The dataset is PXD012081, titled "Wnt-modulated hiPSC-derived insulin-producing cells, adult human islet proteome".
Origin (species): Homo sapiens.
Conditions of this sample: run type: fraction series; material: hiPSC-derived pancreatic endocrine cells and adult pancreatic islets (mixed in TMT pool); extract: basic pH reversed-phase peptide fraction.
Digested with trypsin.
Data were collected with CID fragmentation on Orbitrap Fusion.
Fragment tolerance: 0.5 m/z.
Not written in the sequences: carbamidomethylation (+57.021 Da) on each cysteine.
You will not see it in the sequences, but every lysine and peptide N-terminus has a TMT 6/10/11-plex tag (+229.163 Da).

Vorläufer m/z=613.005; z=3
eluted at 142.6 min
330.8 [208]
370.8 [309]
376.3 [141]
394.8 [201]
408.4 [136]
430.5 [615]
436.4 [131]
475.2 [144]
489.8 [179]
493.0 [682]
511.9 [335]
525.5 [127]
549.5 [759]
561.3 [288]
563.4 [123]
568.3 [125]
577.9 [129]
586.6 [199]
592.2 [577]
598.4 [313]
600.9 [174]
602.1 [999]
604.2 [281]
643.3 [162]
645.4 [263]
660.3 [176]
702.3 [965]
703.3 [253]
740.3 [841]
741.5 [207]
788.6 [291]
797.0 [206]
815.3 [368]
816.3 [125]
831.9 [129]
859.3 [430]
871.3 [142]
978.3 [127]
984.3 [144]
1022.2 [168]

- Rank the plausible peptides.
  MTVVQAYIGGIHYR [high, 99%]

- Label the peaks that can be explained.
  y3 475.2 | y5 645.4 | y6 702.3 | y7 815.3 | y7²⁺ 408.4 | y8 978.3 | y8²⁺ 489.8 | y9²⁺ 525.5 | y13³⁺ 493.0 | b3 561.3 | b4 660.3 | b6 859.3 | b7²⁺ 511.9 | b8²⁺ 568.3 | b13²⁺ 831.9 | y6 M+1 703.3 | y7 M+1 816.3

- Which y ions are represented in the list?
  y3, y5, y6, y7, y8, y9 and y13.

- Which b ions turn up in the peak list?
  b3, b4, b6, b7, b8 and b13.

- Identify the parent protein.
  Plasma membrane calcium-transporting ATPase 4 (ATP2B4, P23634), residues 475 to 488.